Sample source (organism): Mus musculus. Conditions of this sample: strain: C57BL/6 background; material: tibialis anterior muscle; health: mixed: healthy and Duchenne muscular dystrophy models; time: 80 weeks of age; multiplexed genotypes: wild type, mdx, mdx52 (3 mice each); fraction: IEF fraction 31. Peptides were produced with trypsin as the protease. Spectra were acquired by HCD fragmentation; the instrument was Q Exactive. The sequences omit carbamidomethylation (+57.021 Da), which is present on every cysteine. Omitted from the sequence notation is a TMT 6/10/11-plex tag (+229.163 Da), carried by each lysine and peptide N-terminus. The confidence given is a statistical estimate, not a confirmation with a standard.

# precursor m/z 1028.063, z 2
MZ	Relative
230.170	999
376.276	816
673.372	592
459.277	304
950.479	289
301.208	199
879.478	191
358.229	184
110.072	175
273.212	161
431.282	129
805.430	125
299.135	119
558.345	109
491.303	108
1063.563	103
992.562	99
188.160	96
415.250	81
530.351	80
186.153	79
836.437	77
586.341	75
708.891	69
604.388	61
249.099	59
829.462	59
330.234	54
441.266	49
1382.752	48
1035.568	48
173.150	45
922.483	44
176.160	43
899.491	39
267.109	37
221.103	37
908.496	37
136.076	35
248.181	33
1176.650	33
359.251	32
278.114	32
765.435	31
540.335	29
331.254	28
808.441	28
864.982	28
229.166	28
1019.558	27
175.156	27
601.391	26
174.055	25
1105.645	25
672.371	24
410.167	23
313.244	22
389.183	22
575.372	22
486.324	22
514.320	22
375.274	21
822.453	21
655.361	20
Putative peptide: AGTVDYNIMGWLEK
Estimated probability: 0.90
Other candidates: none
Mods: only the fixed ones
Theoretical neutral mass: 2054.0912 Da
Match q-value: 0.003
Species: Mus musculus
Observed mass: 2054.111 Da
Cleavage: one end was not made by the enzyme
Residues whose order the peaks leave open: M9-E13
Peak identities: Y immonium = 136.076, tag ion = 230.170, a1 = 273.212, int(YN) = 278.114, b1 = 301.208, a2 = 330.234, b2 = 358.229, y1-17 = 359.251, y1 = 376.276, a3 = 431.282, b3-18 = 441.266, b3 = 459.277, a4 = 530.351, b4-18 = 540.335, b4 = 558.345, b5-18 = 655.361, b5 = 673.372, a6 = 808.441, b6 = 836.437, a7 = 922.483, b7 = 950.479, a8 = 1035.568, b8 = 1063.563